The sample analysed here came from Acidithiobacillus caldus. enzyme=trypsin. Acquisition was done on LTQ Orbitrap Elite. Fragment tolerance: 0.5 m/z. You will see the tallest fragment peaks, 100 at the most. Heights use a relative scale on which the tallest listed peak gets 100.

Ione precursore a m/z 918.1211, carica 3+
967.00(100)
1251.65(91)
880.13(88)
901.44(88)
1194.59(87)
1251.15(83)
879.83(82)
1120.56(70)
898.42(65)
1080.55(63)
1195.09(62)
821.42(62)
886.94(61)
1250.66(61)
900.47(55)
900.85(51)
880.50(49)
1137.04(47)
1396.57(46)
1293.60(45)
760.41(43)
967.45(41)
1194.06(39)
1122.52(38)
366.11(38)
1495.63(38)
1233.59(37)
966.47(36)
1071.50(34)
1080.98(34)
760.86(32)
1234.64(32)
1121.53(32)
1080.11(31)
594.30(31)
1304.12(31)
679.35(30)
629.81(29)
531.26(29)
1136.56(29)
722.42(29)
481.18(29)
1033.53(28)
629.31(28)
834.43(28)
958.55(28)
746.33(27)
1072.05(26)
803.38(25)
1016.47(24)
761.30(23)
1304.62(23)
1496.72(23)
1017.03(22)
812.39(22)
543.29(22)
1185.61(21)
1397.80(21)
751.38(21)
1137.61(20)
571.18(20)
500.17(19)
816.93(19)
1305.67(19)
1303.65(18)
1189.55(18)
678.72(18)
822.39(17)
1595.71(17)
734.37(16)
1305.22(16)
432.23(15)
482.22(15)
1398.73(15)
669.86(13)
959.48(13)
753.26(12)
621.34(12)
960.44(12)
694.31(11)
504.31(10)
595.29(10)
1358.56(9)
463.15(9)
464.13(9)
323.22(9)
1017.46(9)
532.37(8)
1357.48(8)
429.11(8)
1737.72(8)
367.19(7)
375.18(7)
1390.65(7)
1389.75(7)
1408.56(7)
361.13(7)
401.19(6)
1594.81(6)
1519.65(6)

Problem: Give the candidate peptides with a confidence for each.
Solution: DHLDIQVHGNQVYISGNKTEEVEK (confidence 99%)

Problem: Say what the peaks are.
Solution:
* 366.11 = b3
* 367.19 = b3 M+1
* 375.18 = y3
* 463.15 = b4-H2O
* 481.18 = b4
* 504.31 = y4
* 594.30 = b5
* 595.29 = b5 M+1
* 629.31 = b11++
* 669.86 = b12-H2O++
* 678.72 = b12++
* 694.31 = a6
* 722.42 = b6
* 734.37 = y6
* 751.38 = b13-H2O++
* 760.41 = b13++
* 803.38 = b7-H2O or y14-H2O++
* 812.39 = y14++
* 816.93 = b14++
* 821.42 = b7
* 822.39 = b7 M+1
* 834.43 = y22+++
* 879.83 = y23+++ or b16-H2O++
* 898.42 = y16++
* 958.55 = b8 or y8-H2O
* 966.47 = y17++
* 1016.47 = y9-NH3 or y18++
* 1033.53 = y9
* 1080.11 = y19++
* 1120.56 = y10
* 1121.53 = y10 M+1
* 1137.04 = y20++
* 1189.55 = b21++
* 1194.59 = y21++
* 1233.59 = y11
* 1234.64 = y11 M+1
* 1250.66 = y22++
* 1304.12 = b23++
* 1396.57 = y12
* 1495.63 = y13
* 1496.72 = y13 M+1
* 1519.65 = b13
* 1737.72 = y15

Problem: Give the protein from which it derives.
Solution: Heat-shock protein Hsp20 (BAE27_12030, A0A1E7YSW6), residues 68 to 91.

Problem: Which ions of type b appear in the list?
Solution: b3, b4, b5, b6, b7, b11, b12, b13, b14, b21 and b23.

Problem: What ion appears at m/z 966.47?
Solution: The ion at m/z 966.47 is y17++, corresponding to the last 17 residues (HGNQVYISGNKTEEVEK), charge 2+.